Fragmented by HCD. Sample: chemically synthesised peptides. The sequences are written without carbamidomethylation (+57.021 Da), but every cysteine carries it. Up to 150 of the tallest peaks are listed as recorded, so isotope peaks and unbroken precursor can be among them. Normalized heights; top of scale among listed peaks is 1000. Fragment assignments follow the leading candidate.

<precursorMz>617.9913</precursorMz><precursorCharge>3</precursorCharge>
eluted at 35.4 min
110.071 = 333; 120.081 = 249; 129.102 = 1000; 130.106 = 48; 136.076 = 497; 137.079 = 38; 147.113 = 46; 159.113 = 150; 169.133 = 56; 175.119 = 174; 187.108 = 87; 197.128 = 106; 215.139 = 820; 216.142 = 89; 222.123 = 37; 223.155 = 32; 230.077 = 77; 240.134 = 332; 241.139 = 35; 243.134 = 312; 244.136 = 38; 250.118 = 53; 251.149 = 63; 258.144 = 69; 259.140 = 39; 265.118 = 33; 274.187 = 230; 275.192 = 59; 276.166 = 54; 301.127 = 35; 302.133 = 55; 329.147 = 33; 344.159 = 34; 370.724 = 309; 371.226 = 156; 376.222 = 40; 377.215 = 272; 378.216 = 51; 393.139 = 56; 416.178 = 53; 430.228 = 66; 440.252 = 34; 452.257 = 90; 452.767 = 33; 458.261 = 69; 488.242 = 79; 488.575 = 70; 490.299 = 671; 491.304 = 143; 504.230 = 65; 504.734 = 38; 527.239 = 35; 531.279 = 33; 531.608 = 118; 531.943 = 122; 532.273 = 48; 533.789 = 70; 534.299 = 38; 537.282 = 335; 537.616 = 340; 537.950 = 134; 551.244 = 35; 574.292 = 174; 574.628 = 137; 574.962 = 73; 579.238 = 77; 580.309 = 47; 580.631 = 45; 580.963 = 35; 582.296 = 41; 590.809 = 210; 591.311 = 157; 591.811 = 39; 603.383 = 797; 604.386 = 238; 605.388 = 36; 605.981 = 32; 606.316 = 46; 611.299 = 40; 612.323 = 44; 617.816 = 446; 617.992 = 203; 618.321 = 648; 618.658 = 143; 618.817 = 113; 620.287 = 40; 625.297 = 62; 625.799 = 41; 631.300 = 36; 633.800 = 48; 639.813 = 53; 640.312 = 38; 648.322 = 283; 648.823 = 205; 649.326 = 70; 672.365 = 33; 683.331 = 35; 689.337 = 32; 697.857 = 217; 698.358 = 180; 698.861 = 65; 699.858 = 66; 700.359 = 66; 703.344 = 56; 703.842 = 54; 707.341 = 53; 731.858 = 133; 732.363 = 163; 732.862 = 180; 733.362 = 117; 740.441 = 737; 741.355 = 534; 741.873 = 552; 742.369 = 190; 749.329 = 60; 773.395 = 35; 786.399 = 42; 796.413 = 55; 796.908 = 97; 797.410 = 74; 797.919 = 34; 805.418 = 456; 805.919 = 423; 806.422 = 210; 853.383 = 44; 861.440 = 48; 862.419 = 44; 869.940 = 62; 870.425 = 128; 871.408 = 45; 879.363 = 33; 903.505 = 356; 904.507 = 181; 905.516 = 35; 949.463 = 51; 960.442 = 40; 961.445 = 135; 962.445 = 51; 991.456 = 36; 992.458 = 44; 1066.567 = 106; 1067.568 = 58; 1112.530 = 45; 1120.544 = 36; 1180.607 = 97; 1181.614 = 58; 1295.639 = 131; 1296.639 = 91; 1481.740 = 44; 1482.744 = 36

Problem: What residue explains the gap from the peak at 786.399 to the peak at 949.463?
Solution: A residue mass of 163.063, that of tyrosine (Y), matches the observed gap of 163.064.

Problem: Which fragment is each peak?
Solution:
215.139 a2
603.383 y5
740.441 y6
490.299 y4
136.076 Y immonium
805.418 y13++
805.919 y13++ iso1
903.505 y7
537.616 y13+++ iso1
537.282 y13+++
110.071 H immonium
240.134 EK-H2O internal
243.134 b2
370.724 y6++
648.322 y10++
377.215 y3
604.386 y5 iso1
697.857 y11++
806.422 y13++ iso2
590.809 y9++
648.823 y10++ iso1
617.992 prec+++
904.507 y7 iso1
698.358 y11++ iso1
732.862 y12-NH3++
175.119 y1
732.363 y12-H2O++
591.311 y9++ iso1
371.226 y6++ iso1
159.113 SV-CO internal
491.304 y4 iso1
537.950 y13+++ iso2
1295.639 y10
733.362 y12-NH3++ iso1
1066.567 y8
1180.607 y9
796.908 y13-NH3++
1296.639 y10 iso1
452.257 y7++
216.142 a2 iso1
187.108 SV internal
230.077 DN internal
797.410 y13-NH3++ iso1
649.326 y10++ iso2
533.789 y8++
258.144 EK internal
458.261 b4
430.228 KSVD internal
698.861 y11++ iso2
251.149 HL internal
869.940 y14++
625.297 b10++
1181.614 y9 iso1
1067.568 y8 iso1
393.139 DNY internal
796.413 y13-H2O++
302.133 SVD internal
276.166 y2
639.813 y10-NH3++
416.178 SVDN internal
949.463 b8
378.216 y3 iso1
1112.530 b9
1481.740 y12
786.399 b7
582.296 y9-NH3++
625.799 b10++ iso1
259.140 y2-NH3
591.811 y9++ iso2
137.079 Y immonium iso1
244.136 b2 iso1
640.312 y10-NH3++ iso1
605.388 y5 iso2
1482.744 y12 iso1
301.127 YH internal
905.516 y7 iso2
241.139 EK-H2O internal iso1
440.252 b4-H2O
329.147 VDN internal
223.155 HL-CO internal
689.337 y11-NH3++

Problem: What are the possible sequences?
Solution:
- LEKSVDNYYHLLTTR | very strong, 99%